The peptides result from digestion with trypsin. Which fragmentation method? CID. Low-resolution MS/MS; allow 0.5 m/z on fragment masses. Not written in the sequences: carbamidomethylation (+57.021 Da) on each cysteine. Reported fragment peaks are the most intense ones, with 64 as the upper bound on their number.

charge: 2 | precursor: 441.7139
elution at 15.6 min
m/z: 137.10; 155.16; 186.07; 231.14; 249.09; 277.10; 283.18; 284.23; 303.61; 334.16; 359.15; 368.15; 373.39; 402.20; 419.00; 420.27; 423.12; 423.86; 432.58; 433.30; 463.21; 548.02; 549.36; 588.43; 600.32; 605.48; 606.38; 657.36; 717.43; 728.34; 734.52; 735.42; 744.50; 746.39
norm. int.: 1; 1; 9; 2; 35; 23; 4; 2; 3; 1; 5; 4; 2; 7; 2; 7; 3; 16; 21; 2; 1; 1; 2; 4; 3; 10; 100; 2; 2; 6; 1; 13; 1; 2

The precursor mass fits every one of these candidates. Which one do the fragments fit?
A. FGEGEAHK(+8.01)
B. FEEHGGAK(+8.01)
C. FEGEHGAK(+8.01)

C - FEGEHGAK(+8.01).

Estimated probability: 0.99
Ion assignments: 155.16 -> y1, 249.09 -> a2, 277.10 -> b2, 283.18 -> y3, 303.61 -> y6++, 334.16 -> b3, 368.15 -> y7++, 402.20 -> y4-H2O, 420.27 -> y4, 432.58 -> parent-H2O++, 463.21 -> b4, 549.36 -> y5, 588.43 -> y6-H2O, 600.32 -> b5, 606.38 -> y6, 717.43 -> y7-H2O, 728.34 -> b7, 735.42 -> y7